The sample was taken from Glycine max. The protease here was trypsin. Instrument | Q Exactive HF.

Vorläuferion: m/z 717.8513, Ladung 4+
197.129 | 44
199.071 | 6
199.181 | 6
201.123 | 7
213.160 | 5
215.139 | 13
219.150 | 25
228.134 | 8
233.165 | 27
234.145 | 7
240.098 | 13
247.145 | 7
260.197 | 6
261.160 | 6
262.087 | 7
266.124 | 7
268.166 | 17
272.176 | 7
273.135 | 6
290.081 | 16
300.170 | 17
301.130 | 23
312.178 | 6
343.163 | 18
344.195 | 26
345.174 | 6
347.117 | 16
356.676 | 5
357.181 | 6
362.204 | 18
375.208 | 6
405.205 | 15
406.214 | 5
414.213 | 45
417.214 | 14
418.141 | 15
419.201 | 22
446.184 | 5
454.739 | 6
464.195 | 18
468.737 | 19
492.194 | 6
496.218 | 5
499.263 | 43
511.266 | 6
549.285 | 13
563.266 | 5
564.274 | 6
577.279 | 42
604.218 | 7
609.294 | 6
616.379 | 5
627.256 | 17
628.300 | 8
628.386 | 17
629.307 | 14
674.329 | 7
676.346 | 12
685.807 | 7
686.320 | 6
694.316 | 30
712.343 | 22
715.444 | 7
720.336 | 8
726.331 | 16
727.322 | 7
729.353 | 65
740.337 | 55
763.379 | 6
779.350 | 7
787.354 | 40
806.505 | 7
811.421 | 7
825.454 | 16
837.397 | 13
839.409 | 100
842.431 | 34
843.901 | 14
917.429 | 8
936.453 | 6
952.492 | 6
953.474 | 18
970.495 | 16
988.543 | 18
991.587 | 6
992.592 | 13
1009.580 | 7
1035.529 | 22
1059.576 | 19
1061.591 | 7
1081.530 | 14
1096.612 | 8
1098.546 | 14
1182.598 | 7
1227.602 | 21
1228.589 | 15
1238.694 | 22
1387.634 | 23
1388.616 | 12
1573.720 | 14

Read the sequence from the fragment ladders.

The precursor's neutral mass is 2867.376 Da, given m/z 717.8513 and charge 4+.

The y ladder begins at 19.018 (water plus a proton) and is read from the C-terminus:
y2 234.145: +215.127 = a gap that could be K + S
y3 362.204: +128.059 = Q
y4 499.263: +137.059 = H
y5 628.300: +129.037 = E
y6 729.353: +101.053 = T
y7 842.431: +113.078 = L/I
y8 970.495: +128.064 = Q
y9 1098.546: +128.051 = Q
y10 1227.602: +129.056 = E
y11 1387.634: +160.032 = C(+57.02)
y12 1573.720: +186.086 = W
Intact peptide (MH+) less the final y ion: 1294.66 = a gap, not read here

The b-ion series, read from the N-terminus, with a start of 1.007 (one proton):
b(n) 414.213: +413.206 = a gap, not read here
b(n) 577.279: +163.066 = Y
b(n) 740.337: +163.058 = Y
b(n) 839.409: +99.072 = V
b(n) 936.453: +97.044 = P
b(n) 1035.529: +99.076 = V
b(n) 1182.598: +147.069 = F

b 1182.598 plus y 1573.720 differs from the neutral mass plus two protons by 113.07 = L/I

Reading, N- to C-terminus: {413.206}YYVPVFLWC(cam)EQQLTEHQ{215.127} (unresolved stretches are given as masses). Leu and Ile weigh the same, so both are written L.

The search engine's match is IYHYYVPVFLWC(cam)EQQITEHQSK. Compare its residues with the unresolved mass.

IYH accounts for the 413.206 gap (calc. 413.206).
SK accounts for the 215.127 gap (calc. 215.127).
Calculated mass 2867.374 Da; observed 2867.376 Da.

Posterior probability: 0.99
Labelled peaks: 839.409 = b6, 729.353 = y6, 740.337 = b5, 414.213 = b3, 197.129 = VP internal, 499.263 = y4, 577.279 = b4, 787.354 = y12++, 842.431 = y7, 694.316 = y11++, 233.165 = FL-CO internal, 344.195 = y3-H2O, 219.150 = VF-CO internal, 1387.634 = y11, 301.130 = YH internal, 712.343 = a5, 1035.529 = b8, 1227.602 = y10, 468.737 = b7++, 362.204 = y3, 464.195 = YHY internal, 953.474 = y8-NH3, 627.256 = YHYY internal, 300.170 = LW internal, 290.081 = C(cam)E internal, 970.495 = y8, 347.117 = WC(cam) internal, 418.141 = C(cam)EQ internal, 1081.530 = y9-NH3, 1098.546 = y9, 1573.720 = y12, 843.901 = y13++, 215.139 = IT internal, 549.285 = a4, 628.300 = y5, 917.429 = y14++, 247.145 = VF internal, 1182.598 = b9, 234.145 = y2, 604.218 = WC(cam)EQ internal, 262.087 = C(cam)E-CO internal, 272.176 = LW-CO internal, 685.807 = y11-NH3++, 266.124 = HQ internal, 345.174 = y3-NH3, 273.135 = YH-CO internal, 261.160 = FL internal, 936.453 = b7, 952.492 = y8-H2O, 496.218 = TEHQ internal, 563.266 = HYYV internal